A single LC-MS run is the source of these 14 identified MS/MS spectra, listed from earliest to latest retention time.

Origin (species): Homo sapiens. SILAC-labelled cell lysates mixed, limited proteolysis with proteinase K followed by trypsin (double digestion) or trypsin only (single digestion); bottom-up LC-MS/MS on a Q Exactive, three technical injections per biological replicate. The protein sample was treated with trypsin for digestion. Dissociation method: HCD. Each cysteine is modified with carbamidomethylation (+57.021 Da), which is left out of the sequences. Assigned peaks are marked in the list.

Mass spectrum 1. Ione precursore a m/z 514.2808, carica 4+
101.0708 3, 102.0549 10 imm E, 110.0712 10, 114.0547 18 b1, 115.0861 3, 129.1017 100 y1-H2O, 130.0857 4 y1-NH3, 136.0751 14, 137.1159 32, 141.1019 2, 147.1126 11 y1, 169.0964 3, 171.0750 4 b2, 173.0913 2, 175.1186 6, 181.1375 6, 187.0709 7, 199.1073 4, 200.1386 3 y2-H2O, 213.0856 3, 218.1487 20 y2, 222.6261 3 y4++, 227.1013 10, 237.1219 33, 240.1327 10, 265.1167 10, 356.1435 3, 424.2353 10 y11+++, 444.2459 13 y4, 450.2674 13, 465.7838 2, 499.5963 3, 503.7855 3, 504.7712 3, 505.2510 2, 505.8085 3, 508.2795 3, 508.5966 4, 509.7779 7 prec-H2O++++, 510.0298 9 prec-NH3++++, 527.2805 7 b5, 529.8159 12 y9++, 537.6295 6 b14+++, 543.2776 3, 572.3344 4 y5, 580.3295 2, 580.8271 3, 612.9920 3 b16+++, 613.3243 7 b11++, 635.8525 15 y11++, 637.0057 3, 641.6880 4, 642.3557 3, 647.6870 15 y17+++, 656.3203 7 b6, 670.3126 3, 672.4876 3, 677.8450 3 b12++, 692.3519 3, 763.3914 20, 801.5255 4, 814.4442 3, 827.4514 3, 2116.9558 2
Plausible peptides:
* [+42.0106]-AGEKVEKPDTKEKKPEAK, very strong

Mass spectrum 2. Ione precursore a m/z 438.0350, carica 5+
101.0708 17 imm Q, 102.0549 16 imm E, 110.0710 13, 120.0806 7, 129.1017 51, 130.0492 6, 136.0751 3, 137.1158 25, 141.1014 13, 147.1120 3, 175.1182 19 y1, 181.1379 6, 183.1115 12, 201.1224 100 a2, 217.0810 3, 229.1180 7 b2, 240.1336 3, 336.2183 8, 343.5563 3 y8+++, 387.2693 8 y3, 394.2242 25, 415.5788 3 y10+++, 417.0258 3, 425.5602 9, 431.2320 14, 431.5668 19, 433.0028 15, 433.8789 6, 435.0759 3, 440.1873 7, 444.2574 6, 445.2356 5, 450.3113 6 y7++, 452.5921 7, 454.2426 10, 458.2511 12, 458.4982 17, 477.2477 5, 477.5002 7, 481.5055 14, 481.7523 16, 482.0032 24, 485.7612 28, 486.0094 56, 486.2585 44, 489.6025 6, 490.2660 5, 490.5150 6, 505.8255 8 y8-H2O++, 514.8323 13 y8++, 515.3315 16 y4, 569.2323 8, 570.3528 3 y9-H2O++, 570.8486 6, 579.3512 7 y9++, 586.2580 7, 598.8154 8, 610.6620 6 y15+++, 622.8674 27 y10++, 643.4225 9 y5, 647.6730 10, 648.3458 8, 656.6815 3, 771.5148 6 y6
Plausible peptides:
* DLQGRDEQSEEKKKQLVR, very strong

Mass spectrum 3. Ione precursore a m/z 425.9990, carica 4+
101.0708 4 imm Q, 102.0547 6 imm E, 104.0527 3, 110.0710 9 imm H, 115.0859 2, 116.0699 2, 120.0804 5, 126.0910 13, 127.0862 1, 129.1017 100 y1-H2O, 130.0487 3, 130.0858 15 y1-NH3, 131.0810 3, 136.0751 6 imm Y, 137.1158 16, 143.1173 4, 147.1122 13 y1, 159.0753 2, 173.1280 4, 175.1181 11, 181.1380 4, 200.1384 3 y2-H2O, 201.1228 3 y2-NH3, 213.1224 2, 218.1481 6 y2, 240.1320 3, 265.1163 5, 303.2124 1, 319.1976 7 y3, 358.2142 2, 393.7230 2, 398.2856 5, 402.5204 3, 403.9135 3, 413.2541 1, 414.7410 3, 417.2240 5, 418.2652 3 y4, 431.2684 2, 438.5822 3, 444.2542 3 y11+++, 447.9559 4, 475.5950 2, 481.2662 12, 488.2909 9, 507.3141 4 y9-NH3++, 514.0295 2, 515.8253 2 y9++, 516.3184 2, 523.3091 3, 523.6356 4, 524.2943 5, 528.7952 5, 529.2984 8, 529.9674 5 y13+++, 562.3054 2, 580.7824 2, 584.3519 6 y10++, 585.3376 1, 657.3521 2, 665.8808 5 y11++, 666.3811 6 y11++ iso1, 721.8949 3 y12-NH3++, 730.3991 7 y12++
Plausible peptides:
* LKEYHRLQSKVTAK, very strong

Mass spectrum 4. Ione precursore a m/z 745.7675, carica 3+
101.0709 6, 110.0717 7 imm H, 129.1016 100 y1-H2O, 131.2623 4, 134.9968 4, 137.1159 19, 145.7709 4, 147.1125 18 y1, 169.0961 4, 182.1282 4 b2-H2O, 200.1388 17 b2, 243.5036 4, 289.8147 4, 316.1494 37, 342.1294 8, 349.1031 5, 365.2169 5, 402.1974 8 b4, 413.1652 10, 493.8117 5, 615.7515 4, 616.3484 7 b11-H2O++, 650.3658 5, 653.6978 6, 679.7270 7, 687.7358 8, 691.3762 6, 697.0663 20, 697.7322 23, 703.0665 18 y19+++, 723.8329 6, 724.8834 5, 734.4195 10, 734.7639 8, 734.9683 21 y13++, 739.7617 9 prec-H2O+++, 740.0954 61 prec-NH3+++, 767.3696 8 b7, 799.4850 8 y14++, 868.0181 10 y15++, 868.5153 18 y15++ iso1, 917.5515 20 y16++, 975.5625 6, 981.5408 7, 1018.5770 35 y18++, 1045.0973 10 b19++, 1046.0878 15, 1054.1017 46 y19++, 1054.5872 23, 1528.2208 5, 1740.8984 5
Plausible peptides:
* KASDVHEVRKVLGEKGKNIK, strong

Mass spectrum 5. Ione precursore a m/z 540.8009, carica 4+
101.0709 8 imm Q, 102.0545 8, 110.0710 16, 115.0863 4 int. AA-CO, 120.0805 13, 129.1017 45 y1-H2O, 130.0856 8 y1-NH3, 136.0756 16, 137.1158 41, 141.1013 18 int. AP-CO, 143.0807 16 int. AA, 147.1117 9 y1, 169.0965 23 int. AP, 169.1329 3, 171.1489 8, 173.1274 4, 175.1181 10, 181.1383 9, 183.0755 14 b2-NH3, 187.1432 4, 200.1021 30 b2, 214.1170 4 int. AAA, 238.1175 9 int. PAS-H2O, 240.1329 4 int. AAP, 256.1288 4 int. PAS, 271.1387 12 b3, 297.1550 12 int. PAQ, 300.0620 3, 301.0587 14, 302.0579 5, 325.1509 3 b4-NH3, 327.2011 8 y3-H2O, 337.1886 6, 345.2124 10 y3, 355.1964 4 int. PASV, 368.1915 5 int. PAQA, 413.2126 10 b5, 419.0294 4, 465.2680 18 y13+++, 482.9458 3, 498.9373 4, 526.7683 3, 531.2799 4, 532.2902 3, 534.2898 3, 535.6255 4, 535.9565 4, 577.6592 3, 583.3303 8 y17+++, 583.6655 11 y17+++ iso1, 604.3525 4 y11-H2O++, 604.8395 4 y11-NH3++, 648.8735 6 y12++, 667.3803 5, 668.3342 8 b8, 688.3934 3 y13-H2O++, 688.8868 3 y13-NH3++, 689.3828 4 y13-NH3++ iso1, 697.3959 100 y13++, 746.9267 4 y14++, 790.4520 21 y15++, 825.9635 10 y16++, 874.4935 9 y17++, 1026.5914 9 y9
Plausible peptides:
* AQAAAPASVPAQAPKRTQAPTK, very strong

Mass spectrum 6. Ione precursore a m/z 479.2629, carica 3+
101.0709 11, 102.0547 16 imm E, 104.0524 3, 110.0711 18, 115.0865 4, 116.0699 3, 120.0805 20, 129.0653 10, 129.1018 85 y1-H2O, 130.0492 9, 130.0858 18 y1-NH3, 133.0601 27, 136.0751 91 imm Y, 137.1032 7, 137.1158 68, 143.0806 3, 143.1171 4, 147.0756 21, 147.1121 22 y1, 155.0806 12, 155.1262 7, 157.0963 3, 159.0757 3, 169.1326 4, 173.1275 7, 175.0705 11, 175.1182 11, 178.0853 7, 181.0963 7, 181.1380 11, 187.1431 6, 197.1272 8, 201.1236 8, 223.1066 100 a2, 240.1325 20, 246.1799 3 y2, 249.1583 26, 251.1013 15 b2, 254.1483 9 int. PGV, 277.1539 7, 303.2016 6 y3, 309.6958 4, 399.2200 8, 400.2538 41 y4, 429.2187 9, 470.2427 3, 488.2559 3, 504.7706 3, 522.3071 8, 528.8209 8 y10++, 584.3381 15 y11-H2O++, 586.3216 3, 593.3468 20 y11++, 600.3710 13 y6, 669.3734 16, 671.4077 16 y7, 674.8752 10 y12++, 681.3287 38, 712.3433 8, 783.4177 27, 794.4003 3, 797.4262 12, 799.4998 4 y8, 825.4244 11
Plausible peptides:
* SYEKEKASLPGVK, very strong

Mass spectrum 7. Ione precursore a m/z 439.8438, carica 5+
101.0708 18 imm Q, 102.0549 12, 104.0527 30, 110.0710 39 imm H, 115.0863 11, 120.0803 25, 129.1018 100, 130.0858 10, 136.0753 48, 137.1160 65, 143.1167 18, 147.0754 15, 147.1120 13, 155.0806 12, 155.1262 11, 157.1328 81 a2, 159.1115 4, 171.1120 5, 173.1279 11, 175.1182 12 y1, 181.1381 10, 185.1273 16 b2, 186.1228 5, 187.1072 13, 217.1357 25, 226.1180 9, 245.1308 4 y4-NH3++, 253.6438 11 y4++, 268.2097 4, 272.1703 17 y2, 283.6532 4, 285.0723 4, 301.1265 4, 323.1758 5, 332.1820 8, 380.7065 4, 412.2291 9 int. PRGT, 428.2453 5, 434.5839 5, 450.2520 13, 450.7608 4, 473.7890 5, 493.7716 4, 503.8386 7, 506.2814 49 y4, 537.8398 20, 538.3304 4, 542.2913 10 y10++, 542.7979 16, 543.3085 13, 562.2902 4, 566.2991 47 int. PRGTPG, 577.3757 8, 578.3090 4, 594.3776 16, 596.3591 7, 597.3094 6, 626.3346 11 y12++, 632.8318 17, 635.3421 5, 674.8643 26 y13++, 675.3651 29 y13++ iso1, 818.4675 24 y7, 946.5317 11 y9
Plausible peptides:
* AIPRGTPGPPPAHGAALQPHPR, strong

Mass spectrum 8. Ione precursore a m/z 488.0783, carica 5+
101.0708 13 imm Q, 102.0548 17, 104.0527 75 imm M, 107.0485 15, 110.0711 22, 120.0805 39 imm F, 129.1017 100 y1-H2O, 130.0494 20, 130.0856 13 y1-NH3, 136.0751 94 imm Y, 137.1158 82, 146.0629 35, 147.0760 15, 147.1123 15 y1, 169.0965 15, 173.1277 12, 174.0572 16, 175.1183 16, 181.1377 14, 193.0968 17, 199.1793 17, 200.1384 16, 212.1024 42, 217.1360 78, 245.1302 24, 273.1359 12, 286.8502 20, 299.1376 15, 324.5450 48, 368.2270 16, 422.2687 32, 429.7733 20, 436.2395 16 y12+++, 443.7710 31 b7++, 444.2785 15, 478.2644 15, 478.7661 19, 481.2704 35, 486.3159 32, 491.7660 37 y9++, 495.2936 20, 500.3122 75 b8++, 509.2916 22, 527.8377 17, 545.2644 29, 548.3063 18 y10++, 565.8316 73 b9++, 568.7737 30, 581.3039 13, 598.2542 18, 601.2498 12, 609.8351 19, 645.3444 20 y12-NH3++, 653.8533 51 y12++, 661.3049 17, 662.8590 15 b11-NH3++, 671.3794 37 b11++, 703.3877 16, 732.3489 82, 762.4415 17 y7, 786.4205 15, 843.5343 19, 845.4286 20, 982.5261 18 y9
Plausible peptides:
* RRFKGQILMPNIGYGSNKKTK, strong

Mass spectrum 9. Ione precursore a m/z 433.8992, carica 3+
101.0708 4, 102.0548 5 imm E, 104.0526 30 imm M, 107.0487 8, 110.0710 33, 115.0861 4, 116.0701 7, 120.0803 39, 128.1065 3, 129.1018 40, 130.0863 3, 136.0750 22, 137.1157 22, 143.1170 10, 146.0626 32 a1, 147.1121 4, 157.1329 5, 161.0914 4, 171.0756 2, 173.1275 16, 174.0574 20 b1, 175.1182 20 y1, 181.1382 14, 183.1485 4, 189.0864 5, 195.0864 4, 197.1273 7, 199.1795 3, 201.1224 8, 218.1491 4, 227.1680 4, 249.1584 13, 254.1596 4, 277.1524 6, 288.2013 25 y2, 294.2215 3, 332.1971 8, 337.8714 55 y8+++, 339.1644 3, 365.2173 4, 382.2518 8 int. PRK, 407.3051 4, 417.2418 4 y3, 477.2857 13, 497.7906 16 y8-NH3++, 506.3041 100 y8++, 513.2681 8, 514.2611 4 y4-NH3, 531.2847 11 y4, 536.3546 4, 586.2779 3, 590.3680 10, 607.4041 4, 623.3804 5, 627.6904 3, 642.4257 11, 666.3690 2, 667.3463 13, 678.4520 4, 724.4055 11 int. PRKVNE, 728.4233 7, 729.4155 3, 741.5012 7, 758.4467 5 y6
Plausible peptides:
* [+42.0106]-MDPRKVNELR, very strong

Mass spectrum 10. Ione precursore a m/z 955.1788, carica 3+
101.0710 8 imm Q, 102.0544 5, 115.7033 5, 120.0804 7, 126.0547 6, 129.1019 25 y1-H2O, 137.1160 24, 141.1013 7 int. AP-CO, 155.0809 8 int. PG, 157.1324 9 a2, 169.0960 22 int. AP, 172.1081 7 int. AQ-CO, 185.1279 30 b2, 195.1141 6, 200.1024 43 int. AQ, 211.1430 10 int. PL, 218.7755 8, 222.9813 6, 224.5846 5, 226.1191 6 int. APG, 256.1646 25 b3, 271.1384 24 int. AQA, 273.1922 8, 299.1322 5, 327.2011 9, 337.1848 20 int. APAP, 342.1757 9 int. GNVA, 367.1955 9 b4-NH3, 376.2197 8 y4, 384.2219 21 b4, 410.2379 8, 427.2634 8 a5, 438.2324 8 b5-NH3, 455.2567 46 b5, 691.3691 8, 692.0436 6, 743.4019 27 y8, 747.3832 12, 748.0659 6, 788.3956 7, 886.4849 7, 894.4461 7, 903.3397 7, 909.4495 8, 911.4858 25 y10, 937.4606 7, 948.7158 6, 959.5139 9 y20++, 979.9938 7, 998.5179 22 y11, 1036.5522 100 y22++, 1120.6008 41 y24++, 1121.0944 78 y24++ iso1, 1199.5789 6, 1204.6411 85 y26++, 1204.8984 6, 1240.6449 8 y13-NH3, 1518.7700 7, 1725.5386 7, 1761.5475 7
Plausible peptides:
* ALAQAPAPAPGPAQGPLPMKSPAPGNVAASK at M+1, strong

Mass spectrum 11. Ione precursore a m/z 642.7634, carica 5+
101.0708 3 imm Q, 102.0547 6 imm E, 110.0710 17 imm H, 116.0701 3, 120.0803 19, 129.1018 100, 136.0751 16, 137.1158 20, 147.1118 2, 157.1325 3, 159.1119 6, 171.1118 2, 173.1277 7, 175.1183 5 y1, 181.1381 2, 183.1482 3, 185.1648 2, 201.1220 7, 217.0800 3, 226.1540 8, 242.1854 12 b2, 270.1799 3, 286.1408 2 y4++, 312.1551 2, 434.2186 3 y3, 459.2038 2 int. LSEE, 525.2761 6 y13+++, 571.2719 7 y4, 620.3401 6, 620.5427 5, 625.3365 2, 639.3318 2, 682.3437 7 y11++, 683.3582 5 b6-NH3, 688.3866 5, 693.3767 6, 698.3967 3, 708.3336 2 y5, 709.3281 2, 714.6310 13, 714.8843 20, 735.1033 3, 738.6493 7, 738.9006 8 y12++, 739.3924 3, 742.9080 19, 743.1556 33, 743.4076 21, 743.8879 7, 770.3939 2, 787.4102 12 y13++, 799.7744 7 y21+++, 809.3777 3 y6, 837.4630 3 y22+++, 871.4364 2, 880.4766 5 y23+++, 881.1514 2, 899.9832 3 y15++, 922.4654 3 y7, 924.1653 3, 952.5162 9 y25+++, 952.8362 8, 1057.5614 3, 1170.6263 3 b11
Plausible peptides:
* LKLSEELSGGRLKPKPIDVQVITHHMQR, very strong

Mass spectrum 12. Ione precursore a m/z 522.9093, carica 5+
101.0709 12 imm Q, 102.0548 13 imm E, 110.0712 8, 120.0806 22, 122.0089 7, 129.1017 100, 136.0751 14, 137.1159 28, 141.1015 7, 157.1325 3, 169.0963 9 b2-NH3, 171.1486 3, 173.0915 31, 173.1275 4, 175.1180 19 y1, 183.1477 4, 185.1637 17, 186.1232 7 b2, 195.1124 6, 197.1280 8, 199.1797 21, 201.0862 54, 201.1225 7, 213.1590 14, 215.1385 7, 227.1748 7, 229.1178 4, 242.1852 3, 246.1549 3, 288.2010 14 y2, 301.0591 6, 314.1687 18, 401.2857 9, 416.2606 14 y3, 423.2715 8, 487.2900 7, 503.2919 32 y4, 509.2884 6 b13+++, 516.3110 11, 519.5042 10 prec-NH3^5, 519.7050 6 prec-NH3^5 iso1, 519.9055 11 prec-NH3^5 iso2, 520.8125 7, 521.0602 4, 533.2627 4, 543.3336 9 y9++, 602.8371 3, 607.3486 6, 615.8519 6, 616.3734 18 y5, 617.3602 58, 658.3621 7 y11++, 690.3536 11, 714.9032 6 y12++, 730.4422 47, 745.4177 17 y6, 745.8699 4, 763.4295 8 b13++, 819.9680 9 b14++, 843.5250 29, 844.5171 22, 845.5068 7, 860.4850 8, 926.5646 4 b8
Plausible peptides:
* GKKKEELLKQLDDLKVELSQLR, very strong

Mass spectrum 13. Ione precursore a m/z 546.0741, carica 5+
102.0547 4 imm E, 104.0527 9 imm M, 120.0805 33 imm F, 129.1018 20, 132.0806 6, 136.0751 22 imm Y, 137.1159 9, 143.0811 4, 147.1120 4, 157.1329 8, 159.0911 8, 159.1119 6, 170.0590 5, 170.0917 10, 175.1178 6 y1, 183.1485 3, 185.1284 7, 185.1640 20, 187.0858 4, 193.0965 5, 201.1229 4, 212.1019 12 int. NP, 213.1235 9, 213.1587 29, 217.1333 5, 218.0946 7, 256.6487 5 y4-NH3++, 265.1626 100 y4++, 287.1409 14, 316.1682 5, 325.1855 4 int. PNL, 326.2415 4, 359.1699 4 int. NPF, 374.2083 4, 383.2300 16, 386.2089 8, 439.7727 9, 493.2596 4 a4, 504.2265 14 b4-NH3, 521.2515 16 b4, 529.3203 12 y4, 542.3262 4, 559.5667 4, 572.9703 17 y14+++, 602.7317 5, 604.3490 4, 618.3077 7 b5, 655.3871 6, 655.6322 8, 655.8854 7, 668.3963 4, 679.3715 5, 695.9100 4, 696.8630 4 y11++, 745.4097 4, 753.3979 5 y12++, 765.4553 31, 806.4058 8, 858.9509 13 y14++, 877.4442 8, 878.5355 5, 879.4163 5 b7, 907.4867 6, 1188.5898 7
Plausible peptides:
* KFMNPFNMPNLYQKLESDPRTR, strong

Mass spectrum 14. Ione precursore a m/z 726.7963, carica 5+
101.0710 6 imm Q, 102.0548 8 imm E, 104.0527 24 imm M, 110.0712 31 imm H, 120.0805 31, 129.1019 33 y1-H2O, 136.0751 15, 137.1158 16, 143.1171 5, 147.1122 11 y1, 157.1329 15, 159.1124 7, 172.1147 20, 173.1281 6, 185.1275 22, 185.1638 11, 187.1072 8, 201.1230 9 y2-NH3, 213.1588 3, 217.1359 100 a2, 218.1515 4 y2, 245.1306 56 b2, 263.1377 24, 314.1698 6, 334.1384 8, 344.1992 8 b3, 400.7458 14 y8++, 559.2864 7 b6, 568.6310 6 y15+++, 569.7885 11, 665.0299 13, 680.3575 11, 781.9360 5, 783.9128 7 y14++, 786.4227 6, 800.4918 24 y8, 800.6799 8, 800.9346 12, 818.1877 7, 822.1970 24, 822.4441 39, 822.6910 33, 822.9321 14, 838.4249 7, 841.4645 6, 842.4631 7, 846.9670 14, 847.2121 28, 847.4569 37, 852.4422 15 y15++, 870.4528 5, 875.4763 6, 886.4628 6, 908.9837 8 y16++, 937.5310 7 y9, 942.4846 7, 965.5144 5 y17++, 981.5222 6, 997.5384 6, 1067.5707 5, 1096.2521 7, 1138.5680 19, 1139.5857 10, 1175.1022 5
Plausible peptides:
* MLVSGAGDIKLTKDGNVLLHEMQIQHPTASLIAK at M+1, strong